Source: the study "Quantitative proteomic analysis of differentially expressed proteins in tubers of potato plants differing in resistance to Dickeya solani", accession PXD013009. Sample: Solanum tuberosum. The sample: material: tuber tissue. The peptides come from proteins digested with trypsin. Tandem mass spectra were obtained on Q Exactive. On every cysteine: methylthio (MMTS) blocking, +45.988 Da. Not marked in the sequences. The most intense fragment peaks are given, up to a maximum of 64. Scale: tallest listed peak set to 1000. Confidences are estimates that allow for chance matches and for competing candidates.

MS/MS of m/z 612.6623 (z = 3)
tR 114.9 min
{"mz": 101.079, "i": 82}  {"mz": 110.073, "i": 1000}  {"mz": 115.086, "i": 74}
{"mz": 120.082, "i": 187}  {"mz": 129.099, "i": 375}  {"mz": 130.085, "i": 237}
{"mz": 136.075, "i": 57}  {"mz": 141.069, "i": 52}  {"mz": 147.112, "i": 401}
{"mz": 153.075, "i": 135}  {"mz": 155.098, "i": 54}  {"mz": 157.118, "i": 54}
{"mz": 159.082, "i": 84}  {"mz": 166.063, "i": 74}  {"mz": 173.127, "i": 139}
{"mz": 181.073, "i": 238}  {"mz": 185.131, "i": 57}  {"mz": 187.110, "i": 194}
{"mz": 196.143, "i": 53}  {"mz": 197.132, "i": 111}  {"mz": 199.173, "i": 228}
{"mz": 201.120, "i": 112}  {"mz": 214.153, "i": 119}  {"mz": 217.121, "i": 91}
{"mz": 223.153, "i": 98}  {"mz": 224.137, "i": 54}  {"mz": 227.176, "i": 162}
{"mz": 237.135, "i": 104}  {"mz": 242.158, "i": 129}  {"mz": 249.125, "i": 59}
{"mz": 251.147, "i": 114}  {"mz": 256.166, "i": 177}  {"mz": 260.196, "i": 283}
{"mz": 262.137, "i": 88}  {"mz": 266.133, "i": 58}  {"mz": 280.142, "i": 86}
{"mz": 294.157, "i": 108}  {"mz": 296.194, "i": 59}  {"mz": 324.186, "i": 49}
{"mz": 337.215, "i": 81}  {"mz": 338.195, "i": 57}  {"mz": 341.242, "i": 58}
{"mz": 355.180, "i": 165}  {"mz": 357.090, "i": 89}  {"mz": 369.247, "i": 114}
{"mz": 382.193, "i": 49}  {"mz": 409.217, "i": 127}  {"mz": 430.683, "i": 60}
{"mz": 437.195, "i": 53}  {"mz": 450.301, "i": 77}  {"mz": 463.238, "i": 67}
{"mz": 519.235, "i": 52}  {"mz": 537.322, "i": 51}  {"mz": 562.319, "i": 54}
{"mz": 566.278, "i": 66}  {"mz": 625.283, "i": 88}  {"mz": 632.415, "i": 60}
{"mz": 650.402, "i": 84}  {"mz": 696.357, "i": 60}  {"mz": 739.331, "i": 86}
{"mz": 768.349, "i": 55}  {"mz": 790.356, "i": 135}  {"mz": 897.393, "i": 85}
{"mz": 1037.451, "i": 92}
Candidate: QLLLLSLGTGTNSEFDK - 0.90
Molecular formula: C81H134N20O28; Monoisotopic mass: 1834.9676 Da; Matched intensity: 19%; Bond coverage: 5 of 16; Observed mass: 1834.965 Da
Peaks accounted for: 147.112 y1, 130.085 y1-NH3, 120.082 imm. F, 214.153 a2, 1037.451 y10-H2O, 625.283 y5, 262.137 y2, 739.331 y6, 897.393 y8, 224.137 b2-H2O, 519.235 y10-H2O 2+